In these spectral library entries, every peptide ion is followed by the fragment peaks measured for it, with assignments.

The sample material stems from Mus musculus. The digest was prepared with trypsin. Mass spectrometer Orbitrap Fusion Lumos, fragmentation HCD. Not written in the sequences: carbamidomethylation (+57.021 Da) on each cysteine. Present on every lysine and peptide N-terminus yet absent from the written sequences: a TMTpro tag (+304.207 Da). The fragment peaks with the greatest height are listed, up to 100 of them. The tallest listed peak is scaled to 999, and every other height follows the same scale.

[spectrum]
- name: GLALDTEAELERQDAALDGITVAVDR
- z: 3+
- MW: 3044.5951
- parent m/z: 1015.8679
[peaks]
102.055 / 29 <imm(E)>; 110.071 / 51; 112.087 / 31 <imm(R-NH3)>
112.873 / 22; 112.911 / 43; 112.914 / 39
120.081 / 84; 124.087 / 66; 136.075 / 75
143.118 / 34 <int GI-CO>; 158.092 / 49 <y_1-NH3>; 171.113 / 31 <int GI>
175.111 / 56; 175.119 / 732 <y_1>; 178.254 / 82
178.264 / 469; 201.123 / 44 <int TV>; 226.082 / 50
229.661 / 35; 230.171 / 164; 243.108 / 35
273.120 / 47 <y_2-NH3>; 290.144 / 50 <y_2>; 305.214 / 101 <cleaved tag>
323.225 / 176; 338.371 / 34; 362.234 / 171 <b_1>
364.899 / 38; 418.297 / 61; 434.257 / 105
438.260 / 38; 451.318 / 65; 457.748 / 43
460.251 / 66 <y_4>; 475.320 / 112 <b_2>; 489.791 / 38
493.777 / 100; 526.238 / 83; 533.326 / 60
538.305 / 51; 538.352 / 40; 546.357 / 176 <b_3>
561.247 / 67; 565.297 / 112; 646.410 / 77
656.836 / 50; 659.440 / 71 <b_4>; 660.367 / 85 <y_6>
660.433 / 36; 670.775 / 40; 693.358 / 87
697.233 / 43; 736.308 / 38; 747.458 / 59
774.469 / 253 <b_5>; 792.423 / 38; 800.425 / 100 <y_15(2+)>
811.934 / 44; 822.398 / 48; 830.473 / 999 <y_8>
914.477 / 55 <b_14-H2O(2+)>; 916.652 / 47; 921.494 / 93 <y_17(2+)>
923.478 / 214 <b_14(2+)>; 945.501 / 92 <y_9>; 958.994 / 63 <b_15(2+)>
994.514 / 159 <b_16(2+)>; 998.561 / 56; 1001.534 / 87
1004.555 / 55 <b_7>; 1009.871 / 40 <p-H2O(3+)>; 1021.528 / 114 <y_19(2+)>
1051.470 / 105; 1058.582 / 78 <y_10>; 1072.489 / 100
1108.571 / 141 <b_18(2+)>; 1109.077 / 220 <b_18(2+) 13C>; 1122.508 / 69
1136.576 / 359 <y_21(2+)>; 1137.077 / 549 <b_19(2+)>; 1194.109 / 57
1194.590 / 76; 1200.655 / 369 <y_12>; 1204.645 / 87 <b_9>
1235.650 / 46 <b_21-NH3(2+)>; 1286.646 / 58; 1294.198 / 41
1315.689 / 51 <y_13>; 1317.713 / 53 <b_10>; 1409.225 / 85
1435.730 / 48; 1436.240 / 144 <b_25(2+)>; 1442.685 / 51
1443.737 / 262 <y_14>; 1445.248 / 494; 1459.225 / 46
1459.747 / 55; 1688.818 / 50; 1689.838 / 76
1824.954 / 49 <y_17-NH3>
How sure: 90%

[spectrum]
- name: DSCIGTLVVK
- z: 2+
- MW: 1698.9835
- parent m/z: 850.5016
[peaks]
136.076 / 573; 173.150 / 44; 175.119 / 252
178.262 / 138; 184.072 / 41; 186.088 / 80
186.124 / 57; 201.123 / 317; 207.113 / 54
214.119 / 41; 229.093 / 135; 229.118 / 209
230.170 / 466; 232.177 / 113; 235.108 / 59
254.151 / 41; 283.104 / 50; 300.130 / 65
305.215 / 225 <cleaved tag>; 328.162 / 79; 347.160 / 43
348.258 / 68; 361.183 / 79; 371.229 / 45 <int GTLV>
376.251 / 118; 388.288 / 87; 392.182 / 100
420.242 / 494 <b_1>; 440.283 / 80; 451.320 / 999 <y_1>
504.310 / 130; 507.274 / 133 <b_2>; 533.325 / 64
548.309 / 37; 550.389 / 599 <y_2>; 564.404 / 72
576.294 / 64; 576.821 / 91; 617.397 / 66
628.343 / 227; 639.311 / 188 <a_3>; 649.298 / 43 <b_3-H2O>
649.457 / 404 <y_3>; 667.305 / 516 <b_3>; 674.280 / 41
689.380 / 48; 692.464 / 47; 696.389 / 148
746.437 / 117; 747.900 / 95; 752.395 / 197 <a_4>
762.543 / 175 <y_4>; 767.427 / 86; 780.390 / 440 <b_4>
791.414 / 166; 806.511 / 54; 823.410 / 52
823.914 / 61; 837.410 / 234 <b_5>; 841.499 / 117 <p-H2O(2+)>
847.956 / 167; 848.458 / 207; 863.590 / 122 <y_5>
879.961 / 49; 880.456 / 68; 881.472 / 59
893.507 / 38; 894.421 / 75; 910.465 / 105 <a_6>
920.451 / 192 <b_6-H2O>; 920.611 / 356 <y_6>; 938.459 / 504 <b_6>
954.582 / 48; 995.508 / 89; 1005.536 / 45
1007.519 / 74; 1008.549 / 42; 1023.548 / 126 <a_7>
1033.531 / 228 <b_7-H2O>; 1033.688 / 78 <y_7>; 1051.542 / 608 <b_7>
1122.613 / 80 <a_8>; 1132.599 / 54 <b_8-H2O>; 1135.607 / 45
1136.610 / 92; 1150.611 / 678 <b_8>; 1193.731 / 49 <y_8>
1231.668 / 43 <b_9-H2O>; 1249.682 / 348 <b_9>; 1278.615 / 39
1280.761 / 113 <y_9>; 1395.793 / 86; 1470.834 / 110
1522.835 / 38; 1524.862 / 47; 1525.857 / 50
1527.861 / 68; 1539.864 / 279; 1542.870 / 342
1543.873 / 422
How sure: 99%